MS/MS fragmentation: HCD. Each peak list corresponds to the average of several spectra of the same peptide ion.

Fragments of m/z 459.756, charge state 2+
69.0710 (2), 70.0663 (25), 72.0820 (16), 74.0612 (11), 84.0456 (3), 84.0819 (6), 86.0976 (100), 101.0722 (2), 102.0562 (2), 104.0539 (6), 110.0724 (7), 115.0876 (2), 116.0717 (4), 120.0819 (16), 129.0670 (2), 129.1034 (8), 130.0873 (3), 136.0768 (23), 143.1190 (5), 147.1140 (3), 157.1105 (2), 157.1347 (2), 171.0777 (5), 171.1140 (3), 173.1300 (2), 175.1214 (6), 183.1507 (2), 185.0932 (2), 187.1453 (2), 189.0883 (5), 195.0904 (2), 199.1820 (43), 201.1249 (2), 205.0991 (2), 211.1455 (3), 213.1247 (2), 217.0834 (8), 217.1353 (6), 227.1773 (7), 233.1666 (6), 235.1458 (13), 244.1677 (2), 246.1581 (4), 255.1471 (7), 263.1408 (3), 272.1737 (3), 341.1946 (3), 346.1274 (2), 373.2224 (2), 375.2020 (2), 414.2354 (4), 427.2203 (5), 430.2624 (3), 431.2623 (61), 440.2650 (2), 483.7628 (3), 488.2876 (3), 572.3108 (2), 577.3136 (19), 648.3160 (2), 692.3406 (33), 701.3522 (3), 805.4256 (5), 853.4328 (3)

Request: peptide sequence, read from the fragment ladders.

Precursor m/z 459.756 at 2+ works out to 917.497 Da neutral mass.

The y-ion series, read from the C-terminus, with a start of 19.018 (water plus a proton):
y1 175.1214: +156.1036 = R
y2 272.1737: +97.0523 = P
y3 373.2224: +101.0487 = T
y5 577.3136: +204.0912 = possibly F + G (order not shown)
y6 692.3406: +115.0270 = D
y7 805.4256: +113.0850 = L/I
From the end of the y ladder to the whole peptide (MH+): 113.08 = L/I

That gives LLD(204.0912 Da)TPR; these steps do not settle the rest. Read L as L or I.

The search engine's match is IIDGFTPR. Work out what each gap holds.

204.0912 = GF (calculated 204.090)
Whole peptide: calculated 917.497 Da, measured 917.497.

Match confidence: 99%
Fragment ions: L/I immonium = 86.0976 | a2 = 199.1820 | y6 = 692.3406 | P immonium = 70.0663 | y5 = 577.3136 | F immonium = 120.0819 | T immonium = 74.0612 | y2-NH3 = 255.1471 | b2 = 227.1773 | y1 = 175.1214 | y7 = 805.4256 | y2 = 272.1737 | y1-H2O = 157.1105 | internal GF = 205.0991 | y3 = 373.2224